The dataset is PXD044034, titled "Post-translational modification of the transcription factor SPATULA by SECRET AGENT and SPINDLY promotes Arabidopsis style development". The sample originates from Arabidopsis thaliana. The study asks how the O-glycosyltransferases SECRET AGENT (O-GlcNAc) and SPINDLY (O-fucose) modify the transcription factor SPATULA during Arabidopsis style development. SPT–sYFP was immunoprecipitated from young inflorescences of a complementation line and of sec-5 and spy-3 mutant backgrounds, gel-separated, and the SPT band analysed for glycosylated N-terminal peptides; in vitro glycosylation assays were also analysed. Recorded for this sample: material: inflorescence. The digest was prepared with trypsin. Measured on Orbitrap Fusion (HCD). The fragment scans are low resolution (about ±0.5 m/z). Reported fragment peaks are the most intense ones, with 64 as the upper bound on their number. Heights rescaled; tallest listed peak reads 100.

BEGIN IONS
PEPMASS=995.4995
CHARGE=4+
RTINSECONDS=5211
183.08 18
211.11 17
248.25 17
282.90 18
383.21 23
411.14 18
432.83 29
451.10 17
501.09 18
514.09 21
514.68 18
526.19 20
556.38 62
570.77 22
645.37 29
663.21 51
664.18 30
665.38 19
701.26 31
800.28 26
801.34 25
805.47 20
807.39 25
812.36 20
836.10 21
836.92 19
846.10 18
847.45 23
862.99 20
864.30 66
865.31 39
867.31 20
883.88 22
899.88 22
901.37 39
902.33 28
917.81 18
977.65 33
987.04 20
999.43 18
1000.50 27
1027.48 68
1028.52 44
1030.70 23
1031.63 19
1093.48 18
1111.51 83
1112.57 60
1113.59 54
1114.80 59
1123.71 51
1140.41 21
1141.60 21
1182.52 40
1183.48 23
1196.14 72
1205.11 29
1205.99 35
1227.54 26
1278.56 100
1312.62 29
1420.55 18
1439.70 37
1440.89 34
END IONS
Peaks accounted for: {"1278.56": "b22++ or b33+++", "1111.51": "y9", "1027.48": "b9", "864.30": "b8", "556.38": "y9++", "1112.57": "y9 isotope", "1123.71": "y19++", "663.21": "y5", "1028.52": "b9 isotope", "1182.52": "y10", "901.37": "y7", "865.31": "b8 isotope", "1439.70": "b13", "1440.89": "b13 isotope", "977.65": "b17-H2O++", "432.83": "b8++", "902.33": "y7 isotope", "800.28": "y6", "1227.54": "b11", "807.39": "b7", "383.21": "b3", "847.45": "b8-NH3 or y21+++", "1183.48": "y10 isotope", "570.77": "b10++", "867.31": "b15++", "526.19": "y4", "1093.48": "y9-H2O", "411.14": "y3", "514.68": "b9++", "1420.55": "y24++", "451.10": "y7++"}
Leading candidate: PERPITIGYISPDFFTHSVSYFIEAPLTHHDYTK
How sure: very high
Mods: none
Formula: C187H268N44O53
Calculated monoisotopic mass: 3977.9628 Da
Cleavage: one end was not made by the enzyme
Residues the ladder does not order: P1-R3, P4-I7, P12-D13, T16-E24, P26-L27, Y32-K34